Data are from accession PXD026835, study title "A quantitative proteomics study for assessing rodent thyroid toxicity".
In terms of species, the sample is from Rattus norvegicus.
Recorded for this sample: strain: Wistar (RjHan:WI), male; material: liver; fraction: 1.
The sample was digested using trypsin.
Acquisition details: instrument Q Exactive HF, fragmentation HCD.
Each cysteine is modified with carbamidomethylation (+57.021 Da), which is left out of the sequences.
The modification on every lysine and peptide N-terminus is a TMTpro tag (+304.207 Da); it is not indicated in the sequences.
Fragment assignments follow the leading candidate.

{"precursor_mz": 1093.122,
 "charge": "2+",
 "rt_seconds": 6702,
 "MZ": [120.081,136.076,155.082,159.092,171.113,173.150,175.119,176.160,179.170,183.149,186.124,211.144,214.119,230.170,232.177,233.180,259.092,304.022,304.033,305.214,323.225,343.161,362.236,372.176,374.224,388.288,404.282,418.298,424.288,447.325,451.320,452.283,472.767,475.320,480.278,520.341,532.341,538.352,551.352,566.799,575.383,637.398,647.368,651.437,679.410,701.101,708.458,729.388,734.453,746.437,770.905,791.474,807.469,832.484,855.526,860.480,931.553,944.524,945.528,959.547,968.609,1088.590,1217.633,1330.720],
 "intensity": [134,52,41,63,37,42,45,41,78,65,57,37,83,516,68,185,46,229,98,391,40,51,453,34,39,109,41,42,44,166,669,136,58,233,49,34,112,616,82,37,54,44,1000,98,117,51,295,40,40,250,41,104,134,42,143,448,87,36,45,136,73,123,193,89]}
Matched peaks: y1 at 451.320, y2 at 538.352, y3 at 651.437, y4 at 708.458, y5 at 855.526, y6 at 968.609, b1 at 362.236, b2 at 475.320, b3 at 532.341, b4 at 647.368, b5 at 746.437, b6 at 860.480, b7 at 959.547, b8 at 1088.590, b9 at 1217.633, b10 at 1330.720, y2-H2O at 520.341, a2 at 447.325, a6 at 832.484, a7 at 931.553, int. LG at 171.113, int. VN-CO at 186.124, int. VN at 214.119, int. EE at 259.092, int. NVE at 343.161, int. EEL at 372.176, imm(F) at 120.081, cleaved tag at 305.214
Best candidate: GLGDVNVEELFGISK (99%)
Formula: C86[13C]14H163N19[15N]4O30; Cleavages seen: 14 of 14; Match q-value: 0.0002; From protein: Phosphoenolpyruvate carboxykinase, cytosolic [GTP] (Pck1, P07379); Protein positions: 568-582; Taxon: Rattus norvegicus; Order not shown by the fragments: none